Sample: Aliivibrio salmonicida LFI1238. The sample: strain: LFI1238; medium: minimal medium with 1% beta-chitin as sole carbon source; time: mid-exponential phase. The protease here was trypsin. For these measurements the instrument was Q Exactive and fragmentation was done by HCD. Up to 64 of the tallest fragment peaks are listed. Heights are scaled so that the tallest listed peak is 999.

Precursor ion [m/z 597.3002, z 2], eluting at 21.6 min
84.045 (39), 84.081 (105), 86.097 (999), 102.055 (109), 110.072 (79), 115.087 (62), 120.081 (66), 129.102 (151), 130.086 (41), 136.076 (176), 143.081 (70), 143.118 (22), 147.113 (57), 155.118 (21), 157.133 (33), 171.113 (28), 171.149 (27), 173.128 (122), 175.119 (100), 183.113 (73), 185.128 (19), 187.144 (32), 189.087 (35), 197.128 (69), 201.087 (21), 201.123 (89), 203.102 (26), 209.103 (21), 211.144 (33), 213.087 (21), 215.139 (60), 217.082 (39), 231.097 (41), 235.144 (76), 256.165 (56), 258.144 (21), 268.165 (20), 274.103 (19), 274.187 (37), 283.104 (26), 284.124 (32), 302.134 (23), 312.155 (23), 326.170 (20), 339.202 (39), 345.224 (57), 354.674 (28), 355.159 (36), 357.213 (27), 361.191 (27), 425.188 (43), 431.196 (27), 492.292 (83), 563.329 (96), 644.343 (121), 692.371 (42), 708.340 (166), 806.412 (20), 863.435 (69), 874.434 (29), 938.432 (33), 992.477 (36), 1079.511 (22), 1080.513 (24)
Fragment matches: y1 at 175.119 | y2 at 274.187 | y3 at 345.224 | y4 at 492.292 | y5 at 563.329 | y6 at 692.371 | y7 at 806.412 | y8 at 863.435 | y9 at 992.477 | y10 at 1079.511 | b2 at 201.123 | b2-H2O at 183.113 | b3-H2O at 312.155 | a2 at 173.128 | int AV-CO at 143.118 | int AV at 171.113 | int SE-CO at 189.087 | int EA at 201.087 | int SE at 217.082 | int SEG at 274.103 | immonium E-H2O at 84.045 | immonium L/I at 86.097 | immonium E at 102.055 | immonium F at 120.081 | y10+i at 1080.513
Best hit: LSEGNEAFAVR selected as M+1
Confidence: 0.85
Modifications: none | Chemical formula: C51H81N15O18 | Matched intensity: 53% | Precursor neutral mass: 1192.586 Da (M+1 peak) | Residues the ladder does not order: none
Another precursor seems to contribute: AAITEPSVM[Oxidation]MK [z=2] - b2 at 143.081 | y1 at 147.113 | b3 at 256.165 | b4 at 357.213 | y3 at 425.188 | y6 at 708.340 | y8 at 938.432